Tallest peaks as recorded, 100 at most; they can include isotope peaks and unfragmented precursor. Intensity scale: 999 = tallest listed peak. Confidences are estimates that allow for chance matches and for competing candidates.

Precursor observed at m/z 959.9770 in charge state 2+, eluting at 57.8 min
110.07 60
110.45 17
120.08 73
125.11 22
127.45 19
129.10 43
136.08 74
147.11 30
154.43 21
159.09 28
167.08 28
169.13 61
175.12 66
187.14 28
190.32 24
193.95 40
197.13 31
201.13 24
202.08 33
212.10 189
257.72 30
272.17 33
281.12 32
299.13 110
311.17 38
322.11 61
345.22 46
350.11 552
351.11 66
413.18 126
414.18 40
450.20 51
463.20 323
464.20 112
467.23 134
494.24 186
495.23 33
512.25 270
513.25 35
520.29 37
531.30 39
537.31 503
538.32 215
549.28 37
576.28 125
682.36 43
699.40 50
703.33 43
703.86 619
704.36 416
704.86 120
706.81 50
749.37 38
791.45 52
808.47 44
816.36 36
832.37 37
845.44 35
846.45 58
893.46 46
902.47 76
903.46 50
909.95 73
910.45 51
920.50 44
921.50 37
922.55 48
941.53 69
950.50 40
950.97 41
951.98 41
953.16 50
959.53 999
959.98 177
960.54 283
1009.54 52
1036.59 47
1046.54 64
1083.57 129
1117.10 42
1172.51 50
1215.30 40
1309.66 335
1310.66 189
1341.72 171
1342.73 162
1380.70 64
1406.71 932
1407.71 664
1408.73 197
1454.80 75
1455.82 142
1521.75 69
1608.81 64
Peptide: VPNSNPPEYEFLWGLR as its M+1 isotope
Conf.: 0.90
Next best: none found
PTMs: none | Intensity explained: 47% | From protein: Melanoma-associated antigen D1 (MAGED1, Q9Y5V3) | Protein positions: 622-637 | Species: Homo sapiens | Residues the ladder does not order: S4-N5, P7-E8, F11-L12, G14-L15
Interpreted peaks:
mz,ion
120.08,imm F
136.08,imm Y
159.09,imm W
169.13,a2
175.12,y1
197.13,b2
202.08,internal-NS
212.10,internal-PN
281.12,internal-PNS-18
299.13,internal-PNS
311.17,b3
345.22,y3
413.18,internal-PNSN
414.18,internal-PNSN isotope
494.24,b5-18
495.23,b5-17
512.25,b5
513.25,b5 isotope
531.30,y4
576.28,internal-EFLW
703.86,y11^2+
704.36,y11^2+ isotope
704.86,y11^2+ 2nd isotope
791.45,y6
909.95,y15^2+
910.45,y15^2+ isotope
920.50,y7
921.50,y7 isotope
950.97,prec-17^2+
1083.57,y8
1309.66,y10
1310.66,y10 isotope
1406.71,y11
1407.71,y11 isotope

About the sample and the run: The material is from Homo sapiens. Protease: trypsin. How were the ions fragmented? By HCD.